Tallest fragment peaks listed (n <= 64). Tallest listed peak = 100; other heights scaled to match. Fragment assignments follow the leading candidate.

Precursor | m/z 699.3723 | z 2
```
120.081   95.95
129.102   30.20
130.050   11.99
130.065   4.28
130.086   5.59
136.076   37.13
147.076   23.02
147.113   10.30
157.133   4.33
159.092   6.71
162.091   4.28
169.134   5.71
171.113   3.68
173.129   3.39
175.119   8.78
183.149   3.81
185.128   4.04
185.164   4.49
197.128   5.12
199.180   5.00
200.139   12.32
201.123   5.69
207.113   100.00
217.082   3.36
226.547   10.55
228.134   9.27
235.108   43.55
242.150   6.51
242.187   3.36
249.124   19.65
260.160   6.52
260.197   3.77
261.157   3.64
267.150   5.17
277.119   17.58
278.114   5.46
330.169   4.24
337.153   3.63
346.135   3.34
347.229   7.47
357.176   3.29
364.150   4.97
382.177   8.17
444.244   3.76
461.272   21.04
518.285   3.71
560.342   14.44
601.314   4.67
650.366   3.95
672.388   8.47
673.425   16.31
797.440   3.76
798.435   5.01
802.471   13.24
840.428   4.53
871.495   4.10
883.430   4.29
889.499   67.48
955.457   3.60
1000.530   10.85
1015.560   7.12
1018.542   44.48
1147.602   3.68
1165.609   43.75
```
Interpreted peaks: 130.050 (y_1-NH3) | 147.076 (y_1) | 200.139 (a_2) | 228.134 (b_2) | 242.150 (y_2-H2O) | 260.160 (y_2) | 883.430 (b_8)
Candidates, best first:
  NIADINNQLAALQ: 35%

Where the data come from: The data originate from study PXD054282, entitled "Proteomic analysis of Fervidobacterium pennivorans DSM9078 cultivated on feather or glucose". organism=Fervidobacterium pennivorans DSM 9078. Sample conditions: strain: DSM 9078; genome: CP003260. Proteins were cut into peptides with trypsin. For these measurements the instrument was Orbitrap Exploris 480.